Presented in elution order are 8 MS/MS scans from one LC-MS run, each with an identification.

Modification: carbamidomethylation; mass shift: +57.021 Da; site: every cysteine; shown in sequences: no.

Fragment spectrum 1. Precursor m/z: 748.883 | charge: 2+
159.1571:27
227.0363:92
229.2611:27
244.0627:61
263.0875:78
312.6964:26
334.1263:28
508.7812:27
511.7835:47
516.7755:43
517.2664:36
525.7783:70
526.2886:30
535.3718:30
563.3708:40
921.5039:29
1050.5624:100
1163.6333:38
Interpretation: KVVVHQETEIADE 0.85
Modified residues: none
Chemical formula: C64H105N17O24
Labelled peaks: y2+ = 263.0875 | y3+ = 334.1263 | b9-H2O++ = 516.7755 | b9-NH3++ = 517.2664 | b9++ = 525.7783 | a5+ = 535.3718 | b5+ = 563.3708 | b8+ = 921.5039 | b9+ = 1050.5624 | b10+ = 1163.6333

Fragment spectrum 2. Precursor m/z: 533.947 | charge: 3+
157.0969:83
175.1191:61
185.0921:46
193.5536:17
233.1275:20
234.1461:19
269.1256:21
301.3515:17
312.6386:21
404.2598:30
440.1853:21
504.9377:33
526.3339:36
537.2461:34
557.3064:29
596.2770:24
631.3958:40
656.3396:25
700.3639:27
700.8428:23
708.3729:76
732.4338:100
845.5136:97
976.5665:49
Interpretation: SPSTNHMITNLTKR 0.99
Modified residues: none
Chemical formula: C66H114N22O22S
Labelled peaks: a2+ = 157.0969 | y1+ = 175.1191 | b2+ = 185.0921 | b6++ = 312.6386 | y3+ = 404.2598 | STNH internal = 440.1853 | y13+++ = 504.9377 | y9++ = 557.3064 | y5+ = 631.3958 | y11-NH3++ = 656.3396 | y12++ = 708.3729 | y6+ = 732.4338 | y7+ = 845.5136 | y8+ = 976.5665

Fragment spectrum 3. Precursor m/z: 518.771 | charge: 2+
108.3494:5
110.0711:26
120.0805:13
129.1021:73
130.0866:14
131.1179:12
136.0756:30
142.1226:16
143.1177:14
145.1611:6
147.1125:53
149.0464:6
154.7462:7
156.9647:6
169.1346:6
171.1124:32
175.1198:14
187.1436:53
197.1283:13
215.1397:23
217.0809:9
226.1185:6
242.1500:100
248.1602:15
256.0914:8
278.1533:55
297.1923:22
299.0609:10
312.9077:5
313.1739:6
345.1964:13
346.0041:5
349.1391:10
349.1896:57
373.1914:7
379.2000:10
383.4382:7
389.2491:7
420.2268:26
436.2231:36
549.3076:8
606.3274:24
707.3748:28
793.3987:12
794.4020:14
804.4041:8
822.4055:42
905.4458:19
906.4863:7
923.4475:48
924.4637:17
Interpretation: ITDTGIGMTK 0.99
Modified residues: none
Chemical formula: C43H77N11O16S
Labelled peaks: y1-H2O+ = 129.1021 | y1-NH3+ = 130.0866 | y1+ = 147.1125 | a2+ = 187.1436 | b2-H2O+ = 197.1283 | b2+ = 215.1397 | y2+ = 248.1602 | y3+ = 379.2000 | y4+ = 436.2231 | y5+ = 549.3076 | y6+ = 606.3274 | y7+ = 707.3748 | y8+ = 822.4055 | y9-H2O+ = 905.4458 | y9+ = 923.4475

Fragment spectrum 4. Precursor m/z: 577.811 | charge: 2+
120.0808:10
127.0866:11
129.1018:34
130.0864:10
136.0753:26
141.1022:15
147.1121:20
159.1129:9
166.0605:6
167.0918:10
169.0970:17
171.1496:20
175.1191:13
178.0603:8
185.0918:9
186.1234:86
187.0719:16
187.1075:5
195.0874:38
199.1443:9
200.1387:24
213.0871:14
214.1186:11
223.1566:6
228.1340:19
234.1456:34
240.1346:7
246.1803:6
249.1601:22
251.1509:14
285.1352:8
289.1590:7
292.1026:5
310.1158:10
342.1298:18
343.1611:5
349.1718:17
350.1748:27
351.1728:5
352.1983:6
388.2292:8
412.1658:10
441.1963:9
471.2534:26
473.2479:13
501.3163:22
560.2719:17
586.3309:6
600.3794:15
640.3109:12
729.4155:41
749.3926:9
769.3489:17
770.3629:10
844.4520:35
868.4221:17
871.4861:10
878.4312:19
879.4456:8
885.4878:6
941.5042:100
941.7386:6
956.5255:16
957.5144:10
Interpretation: NVPDEVLVNR 0.99
Modified residues: none
Chemical formula: C49H83N15O17
Labelled peaks: y1+ = 175.1191 | a2+ = 186.1234 | b2+ = 214.1186 | y2+ = 289.1590 | PDE internal = 342.1298 | y3+ = 388.2292 | VPDE internal = 441.1963 | y8++ = 471.2534 | y4+ = 501.3163 | y5+ = 600.3794 | y6+ = 729.4155 | b7-H2O+ = 749.3926 | y7+ = 844.4520 | y8+ = 941.5042

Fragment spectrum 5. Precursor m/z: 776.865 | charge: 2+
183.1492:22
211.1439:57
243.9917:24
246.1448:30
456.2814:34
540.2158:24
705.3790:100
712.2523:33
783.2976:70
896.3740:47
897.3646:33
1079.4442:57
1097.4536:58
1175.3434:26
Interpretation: TDHNEDAIGGSPLLN 0.90
Modified residues: none
Chemical formula: C64H101N19O26
Labelled peaks: PL-CO internal = 183.1492 | PL internal = 211.1439 | y2+ = 246.1448 | y4+ = 456.2814 | b6+ = 712.2523 | b7+ = 783.2976 | b8+ = 896.3740 | b11-H2O+ = 1079.4442 | b11+ = 1097.4536

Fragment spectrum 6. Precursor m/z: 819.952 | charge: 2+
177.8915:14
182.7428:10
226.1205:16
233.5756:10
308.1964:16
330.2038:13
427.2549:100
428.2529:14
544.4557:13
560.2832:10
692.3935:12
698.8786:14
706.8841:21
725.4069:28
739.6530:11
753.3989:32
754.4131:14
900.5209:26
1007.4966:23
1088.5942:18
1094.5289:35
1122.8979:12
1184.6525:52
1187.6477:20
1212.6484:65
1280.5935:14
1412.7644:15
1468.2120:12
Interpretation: RGTQNPVPPPPAPPLT 0.90
Modified residues: none
Chemical formula: C74H119N21O21
Labelled peaks: PPL internal = 308.1964 | y3+ = 330.2038 | y4+ = 427.2549 | y7+ = 692.3935 | a7+ = 725.4069 | b7+ = 753.3989 | a12+ = 1184.6525 | b12+ = 1212.6484

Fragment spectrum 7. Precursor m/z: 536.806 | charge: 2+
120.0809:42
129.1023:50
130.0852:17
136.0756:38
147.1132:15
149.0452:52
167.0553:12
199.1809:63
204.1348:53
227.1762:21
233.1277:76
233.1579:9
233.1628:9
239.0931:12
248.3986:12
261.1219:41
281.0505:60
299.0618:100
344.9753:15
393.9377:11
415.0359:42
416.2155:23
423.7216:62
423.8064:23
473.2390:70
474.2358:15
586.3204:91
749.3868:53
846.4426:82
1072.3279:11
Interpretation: ILPYLGPDGK 0.99
Modified residues: none
Chemical formula: C51H81N11O14
Labelled peaks: y1-H2O+ = 129.1023 | y1-NH3+ = 130.0852 | imm. Y = 136.0756 | y1+ = 147.1132 | a2+ = 199.1809 | y2+ = 204.1348 | b2+ = 227.1762 | PY-CO internal = 233.1277 | PY internal = 261.1219 | y4+ = 416.2155 | y8++ = 423.7216 | y5+ = 473.2390 | y6+ = 586.3204 | y7+ = 749.3868 | y8+ = 846.4426

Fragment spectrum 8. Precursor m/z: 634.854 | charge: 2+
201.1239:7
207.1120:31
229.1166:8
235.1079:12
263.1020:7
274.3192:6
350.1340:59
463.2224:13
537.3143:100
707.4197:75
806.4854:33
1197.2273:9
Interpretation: SFDLVGIPPAPR 0.90
Modified residues: none
Chemical formula: C59H93N15O16
Labelled peaks: DL-CO internal = 201.1239 | a2+ = 207.1120 | DL internal = 229.1166 | b2+ = 235.1079 | FD internal = 263.1020 | b3+ = 350.1340 | b4+ = 463.2224 | y5+ = 537.3143 | y7+ = 707.4197 | y8+ = 806.4854

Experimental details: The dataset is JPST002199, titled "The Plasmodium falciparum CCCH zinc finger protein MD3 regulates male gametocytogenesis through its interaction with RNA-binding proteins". Sample details: organism: Plasmodium falciparum. Digestion enzyme: trypsin. Fragmentation | HCD.